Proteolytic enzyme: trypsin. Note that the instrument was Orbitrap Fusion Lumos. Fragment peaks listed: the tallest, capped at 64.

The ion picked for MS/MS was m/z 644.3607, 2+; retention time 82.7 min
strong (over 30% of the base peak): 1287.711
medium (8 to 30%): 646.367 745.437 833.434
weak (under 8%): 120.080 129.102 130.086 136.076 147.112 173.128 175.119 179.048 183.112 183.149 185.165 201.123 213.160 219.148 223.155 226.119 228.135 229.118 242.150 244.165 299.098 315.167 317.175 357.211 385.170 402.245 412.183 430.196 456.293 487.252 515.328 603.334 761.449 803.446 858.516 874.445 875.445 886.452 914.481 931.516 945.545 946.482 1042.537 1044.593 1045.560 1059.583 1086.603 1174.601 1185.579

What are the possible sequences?
LDNSLVMLQVR [confident, 99%]

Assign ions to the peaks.
175.119 = y1 | 201.123 = a2 | 229.118 = b2 | 315.167 = a3 | 402.245 = y3 | 412.183 = b4-H2O | 430.196 = b4 | 515.328 = y4 | 646.367 = y5 | 745.437 = y6 | 858.516 = y7 | 945.545 = y8 | 1287.711 = precursor

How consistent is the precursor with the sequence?
The m/z should be 644.3581 in theory, so the error is +4.0 ppm.

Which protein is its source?
DUF4200 domain-containing protein (g.14110, A0A1B6FHF4, Cuerna arida), residues 213 to 223.

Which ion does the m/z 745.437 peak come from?
The ion y6 gives the peak at m/z 745.437; it corresponds to the last 6 residues (VMLQVR), charge 1+.